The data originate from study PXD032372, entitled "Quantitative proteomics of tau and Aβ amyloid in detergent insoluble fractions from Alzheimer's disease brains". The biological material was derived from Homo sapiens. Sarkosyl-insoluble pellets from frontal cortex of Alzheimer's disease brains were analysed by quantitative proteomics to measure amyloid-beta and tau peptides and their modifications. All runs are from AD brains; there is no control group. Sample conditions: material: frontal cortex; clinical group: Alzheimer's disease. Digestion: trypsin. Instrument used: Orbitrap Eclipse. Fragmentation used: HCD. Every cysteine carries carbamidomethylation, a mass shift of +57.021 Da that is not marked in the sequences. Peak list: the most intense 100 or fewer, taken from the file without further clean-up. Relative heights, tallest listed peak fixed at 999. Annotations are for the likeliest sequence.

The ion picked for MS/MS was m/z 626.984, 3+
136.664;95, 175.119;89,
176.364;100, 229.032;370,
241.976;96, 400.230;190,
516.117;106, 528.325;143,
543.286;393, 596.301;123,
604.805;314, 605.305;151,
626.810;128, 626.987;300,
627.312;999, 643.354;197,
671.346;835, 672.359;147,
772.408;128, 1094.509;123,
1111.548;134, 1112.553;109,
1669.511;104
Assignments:
175.119  y1 +R
400.230  y4 +PGA
528.325  y5 +K
643.354  y6 +D
1111.548  y10
604.805  y11++ +P
543.286  b5
671.346  b6 +Q
626.987  p+++
605.305  y11++ 13C
1112.553  y10 13C
First choice: RGTLDQPPNQEDKPGAR (99%)
Modified residues: none
Intensity explained: 53%
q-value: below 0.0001
Source protein: CRACD-like protein (CRACDL, Q6NV74)
Taxon: Homo sapiens
Neutral mass: 1877.930 Da
Order taken from the database: R1-D5, P8-E11, P14-A16